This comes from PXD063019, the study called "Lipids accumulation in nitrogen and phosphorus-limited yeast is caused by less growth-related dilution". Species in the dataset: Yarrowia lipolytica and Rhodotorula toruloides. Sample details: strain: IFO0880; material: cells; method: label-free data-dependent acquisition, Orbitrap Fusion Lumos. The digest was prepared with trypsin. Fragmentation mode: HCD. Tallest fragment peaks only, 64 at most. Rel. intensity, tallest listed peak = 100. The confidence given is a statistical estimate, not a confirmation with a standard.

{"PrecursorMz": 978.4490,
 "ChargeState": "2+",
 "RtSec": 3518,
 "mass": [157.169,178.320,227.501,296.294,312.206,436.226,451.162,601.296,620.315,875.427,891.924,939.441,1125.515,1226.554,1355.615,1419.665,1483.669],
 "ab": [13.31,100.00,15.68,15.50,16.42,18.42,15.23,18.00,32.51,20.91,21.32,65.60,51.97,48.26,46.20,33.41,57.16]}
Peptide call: ASSQVQETWSTMGQLM[Oxidation]R (confidence 0.85); or ASSQVQETWSTM[Oxidation]GQLMR (confidence 0.05)
Positional isomers that this scan does not fully resolve.
Mods: oxidation on M16; Chemical formula: C80H130N24O29S2; Theoretical neutral mass: 1954.8877 Da; Error: -2.2 ppm; Order not shown by the fragments: A1-V5, S10-M12, G13-R17
Fragment ions under the best match:
- b6, 601.296
- y5, 620.315
- y8, 939.441
- y9, 1125.515
- y10, 1226.554
- y11, 1355.615
- y12-CH4SO, 1419.665
- y12, 1483.669